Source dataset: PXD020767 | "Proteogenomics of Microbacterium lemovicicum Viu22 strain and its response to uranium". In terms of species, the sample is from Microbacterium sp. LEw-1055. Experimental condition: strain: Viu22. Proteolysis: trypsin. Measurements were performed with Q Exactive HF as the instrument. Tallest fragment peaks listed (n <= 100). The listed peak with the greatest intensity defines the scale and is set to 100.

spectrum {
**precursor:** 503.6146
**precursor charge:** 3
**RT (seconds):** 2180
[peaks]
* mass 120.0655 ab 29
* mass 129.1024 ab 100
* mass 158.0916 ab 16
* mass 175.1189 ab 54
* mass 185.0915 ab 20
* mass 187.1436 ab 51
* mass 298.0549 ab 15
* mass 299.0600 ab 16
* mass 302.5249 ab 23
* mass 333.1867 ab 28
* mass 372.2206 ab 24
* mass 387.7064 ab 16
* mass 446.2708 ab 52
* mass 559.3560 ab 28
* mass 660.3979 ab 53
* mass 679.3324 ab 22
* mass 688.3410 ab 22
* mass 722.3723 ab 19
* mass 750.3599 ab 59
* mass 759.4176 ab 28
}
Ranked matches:
1. AHREGGAAVTLLSAR (0.99)
PTMs: none; Chemical formula: C63H109N23O20; Monoisotopic mass: 1507.8219 Da; Precursor error: +0.0 ppm; Matched intensity: 49%; Bond coverage: 7 of 14; Neutral mass: 1507.822 Da; Residues whose order the peaks leave open: A1-A7, S13-A14
Labelled peaks: b8 = 750.3599 | y1 = 175.1189 | y6 = 660.3979 | y4 = 446.2708 | y3 = 333.1867 | y5 = 559.3560 | b7 = 679.3324 | a8 = 722.3723 | y1-NH3 = 158.0916